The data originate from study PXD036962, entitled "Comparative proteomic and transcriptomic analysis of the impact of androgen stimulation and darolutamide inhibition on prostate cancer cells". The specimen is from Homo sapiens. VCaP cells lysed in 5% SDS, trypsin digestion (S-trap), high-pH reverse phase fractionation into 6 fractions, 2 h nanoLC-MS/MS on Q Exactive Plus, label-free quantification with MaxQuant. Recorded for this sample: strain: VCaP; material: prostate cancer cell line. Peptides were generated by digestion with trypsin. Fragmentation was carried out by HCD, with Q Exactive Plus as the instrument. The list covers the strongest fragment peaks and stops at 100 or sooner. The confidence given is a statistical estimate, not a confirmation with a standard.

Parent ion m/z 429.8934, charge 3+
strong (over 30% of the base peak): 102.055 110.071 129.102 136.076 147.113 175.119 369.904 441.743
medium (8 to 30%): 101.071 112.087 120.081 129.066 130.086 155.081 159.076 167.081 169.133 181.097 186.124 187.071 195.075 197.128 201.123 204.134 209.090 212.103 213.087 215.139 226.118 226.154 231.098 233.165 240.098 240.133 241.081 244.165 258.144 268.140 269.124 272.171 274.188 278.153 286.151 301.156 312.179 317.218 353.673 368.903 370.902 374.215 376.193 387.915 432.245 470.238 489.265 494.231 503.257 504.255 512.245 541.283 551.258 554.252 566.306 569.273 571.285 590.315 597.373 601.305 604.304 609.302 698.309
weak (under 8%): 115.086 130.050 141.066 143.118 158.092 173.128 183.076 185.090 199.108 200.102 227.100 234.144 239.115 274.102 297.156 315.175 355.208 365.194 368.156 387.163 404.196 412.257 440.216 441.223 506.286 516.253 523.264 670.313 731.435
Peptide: KVDNNLTEAQR
Confidence: 0.90
Modifications: none; Error: +0.4 ppm; Source protein: ATP-binding cassette sub-family G member 1 (ABCG1, P45844); Species: Homo sapiens; Neutral mass: 1286.658 Da; Residues whose order the peaks leave open: K1-N5, A9-Q10
Annotated peaks: 101.07 is imm(Q), 102.06 is imm(E), 112.09 is imm(R-NH3), 158.09 is y1-NH3, 175.12 is y1, 374.22 is y3, 440.22 is b4-NH3, 503.26 is y4, 554.25 is b5-NH3, 571.29 is b5, 604.30 is y5
Likely interfering peptide: ERPEGETGDLGK [z=3] - 147.11 is y1, 204.13 is y2, 286.15 is b2, 317.22 is y3, 432.25 is y4, 489.27 is y5, 512.25 is b4, 590.32 is y6, 698.31 is b6